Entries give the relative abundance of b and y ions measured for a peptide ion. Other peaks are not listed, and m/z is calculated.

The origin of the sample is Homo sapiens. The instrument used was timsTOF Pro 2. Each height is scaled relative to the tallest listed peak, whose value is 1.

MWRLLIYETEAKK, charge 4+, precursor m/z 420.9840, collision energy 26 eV
(275.208,0.74) y2; (474.228,1.00) b3; (475.287,0.76) y4; (491.266,0.67) y8++
(576.335,0.21) y5; (700.396,0.45) b5; (705.378,0.21) y6; (868.441,0.43) y7
(976.544,0.57) b7; (981.525,0.28) y8

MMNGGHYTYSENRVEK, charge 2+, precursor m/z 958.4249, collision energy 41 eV
(628.233,1.00) b6; (645.368,0.49) y5; (774.410,0.57) y6; (1024.506,0.61) y8
(1125.553,0.13) y9; (1288.617,0.82) y10

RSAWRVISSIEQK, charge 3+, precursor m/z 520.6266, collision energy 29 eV
(244.140,0.14) b2; (315.178,0.10) b3; (329.183,0.20) b5++; (404.214,0.15) y3
(501.257,0.16) b4; (522.291,0.27) b9++; (578.833,0.16) b10++; (623.351,0.14) y10++
(643.354,1.00) b11++; (691.362,0.25) y6; (702.386,0.08) y12++; (707.383,0.27) b12++
(804.446,0.06) y7; (903.515,0.15) y8

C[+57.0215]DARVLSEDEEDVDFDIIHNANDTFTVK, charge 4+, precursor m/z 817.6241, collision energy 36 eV
(276.065,0.33) b2; (401.697,0.60) b7++; (466.219,0.45) b8++; (494.297,0.28) y4
(503.203,0.26) b4; (523.732,0.61) b9++; (573.781,0.26) y10++; (588.253,1.00) b10++
(595.345,0.36) y5; (602.271,0.09) b5; (630.323,0.28) y11++; (652.775,0.42) b11++
(686.865,0.05) y12++; (710.288,0.50) b12++; (710.372,0.39) y6; (715.356,0.83) b6
(744.378,0.56) y13++; (759.822,0.35) b13++; (802.388,0.36) b7; (817.336,0.40) b14++
(817.912,0.66) y14++; (824.415,0.16) y7; (875.426,0.37) y15++; (895.452,0.38) y8
(924.960,0.62) y16++; (931.430,0.35) b8; (948.384,0.24) b16++; (982.473,0.51) y17++
(1009.495,0.43) y9; (1046.457,0.41) b9; (1046.995,0.86) y18++; (1111.516,0.33) y19++
(1146.554,0.32) y10; (1169.030,0.71) y20++; (1175.500,0.47) b10; (1233.551,0.36) y21++
(1259.638,0.28) y11; (1277.067,0.32) y22++; (1304.542,0.33) b11; (1419.569,0.21) b12

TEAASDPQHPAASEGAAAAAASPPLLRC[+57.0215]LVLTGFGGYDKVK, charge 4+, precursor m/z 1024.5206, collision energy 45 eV
(231.098,0.56) b2; (302.135,0.56) b3; (373.172,0.77) b4; (460.204,0.07) b5
(536.277,0.71) y10++; (575.231,0.51) b6; (592.819,0.63) y11++; (632.284,0.59) b13++
(642.353,0.86) y12++; (760.834,0.95) b16++; (766.409,0.63) y7; (796.353,0.49) b17++
(831.871,0.94) b18++; (867.390,0.75) b19++; (902.908,0.49) b20++; (913.478,0.27) y8
(937.401,0.38) b9; (938.427,0.66) b21++; (970.499,0.53) y9; (981.943,0.73) b22++
(1018.572,1.00) y18++; (1067.098,0.99) y19++; (1110.614,0.62) y20++; (1146.133,0.78) y21++
(1181.651,0.63) y22++; (1217.170,0.37) y23++; (1252.688,0.37) y24++; (1263.560,0.44) b13
(1288.207,0.94) y25++; (1392.603,0.52) b14; (1579.837,0.16) y32++